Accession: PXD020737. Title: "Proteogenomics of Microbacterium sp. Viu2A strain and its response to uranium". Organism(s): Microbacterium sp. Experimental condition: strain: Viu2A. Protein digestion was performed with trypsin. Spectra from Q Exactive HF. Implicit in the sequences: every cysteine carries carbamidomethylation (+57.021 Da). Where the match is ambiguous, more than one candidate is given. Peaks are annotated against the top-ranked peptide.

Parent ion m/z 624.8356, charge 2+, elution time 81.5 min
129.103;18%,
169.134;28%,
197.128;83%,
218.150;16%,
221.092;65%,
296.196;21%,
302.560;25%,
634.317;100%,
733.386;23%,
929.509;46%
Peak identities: 129.103 y1-H2O | 169.134 int VP-CO | 197.128 int VP | 218.150 y2 | 221.092 b2 | 296.196 int VPV | 634.317 y6 | 733.386 y7 | 929.509 y9
Peptide matches: {"YGVPVVPGFDAK": "probable"}
Theoretical neutral mass: 1247.6550 Da
Precursor error: +1.3 ppm
Bond coverage: 5 of 11
Observed mass: 1247.657 Da